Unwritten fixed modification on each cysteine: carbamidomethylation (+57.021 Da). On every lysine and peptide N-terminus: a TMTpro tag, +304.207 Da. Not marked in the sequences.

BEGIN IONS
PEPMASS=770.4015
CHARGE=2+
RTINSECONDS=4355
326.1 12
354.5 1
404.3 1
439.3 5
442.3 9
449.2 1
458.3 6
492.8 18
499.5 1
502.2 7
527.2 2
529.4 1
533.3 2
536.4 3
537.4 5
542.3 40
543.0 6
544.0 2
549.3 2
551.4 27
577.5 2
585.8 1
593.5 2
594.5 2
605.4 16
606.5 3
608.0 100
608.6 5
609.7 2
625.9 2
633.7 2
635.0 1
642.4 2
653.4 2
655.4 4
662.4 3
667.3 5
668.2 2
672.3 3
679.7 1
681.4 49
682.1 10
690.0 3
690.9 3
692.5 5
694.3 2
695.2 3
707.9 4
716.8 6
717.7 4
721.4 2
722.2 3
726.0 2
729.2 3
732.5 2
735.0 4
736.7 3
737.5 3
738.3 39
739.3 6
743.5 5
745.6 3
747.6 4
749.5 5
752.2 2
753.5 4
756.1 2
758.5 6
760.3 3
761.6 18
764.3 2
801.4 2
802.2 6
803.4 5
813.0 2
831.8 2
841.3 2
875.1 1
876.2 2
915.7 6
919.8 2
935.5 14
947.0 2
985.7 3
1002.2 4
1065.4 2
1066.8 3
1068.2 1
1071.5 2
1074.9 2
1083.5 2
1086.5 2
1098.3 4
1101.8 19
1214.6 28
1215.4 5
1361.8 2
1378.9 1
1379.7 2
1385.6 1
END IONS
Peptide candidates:
1. HYPVNSVIFC - 0.99
PTMs: only the fixed ones
Elemental formula: C65[13C]7H107N15[15N]2O18S
Mass error: +0.5 ppm
Explained intensity: 54%
Source protein: Tensin-3 (TNS3, Q68CZ2)
Organism: Homo sapiens
Neutral mass: 1538.788 Da
Specificity: one end was not made by the enzyme
Stretches of unproven order: P3-V4, S6-V7
Peak annotations: y(2) 326.1, y(3) 439.3, b(1) 442.3, b(7)-H2O 2+ 542.3, b(7) 2+ 551.4, b(2) 605.4, b(2) M+1 606.5, b(8) 2+ 608.0, b(9) 2+ 681.4, precursor-H2O 2+ 761.6, b(4) 801.4, b(5) 915.7, y(8) 935.5, b(6)-NH3 985.7, b(7) 1101.8, b(8) 1214.6, b(9) 1361.8

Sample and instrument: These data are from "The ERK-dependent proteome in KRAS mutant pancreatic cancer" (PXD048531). Source species: Homo sapiens. Conditions of this sample: material: cultured cells; health: pancreatic ductal adenocarcinoma (KRAS mutant); extract: total peptides (global proteome); multiplexed conditions: SCH772984 1 uM vs vehicle (DMSO), 1 h and 24 h; fraction: 8. For digestion, trypsin was used. MS instrument: Orbitrap Fusion Lumos | fragmentation: CID. Low-resolution MS/MS; allow 0.5 m/z on fragment masses.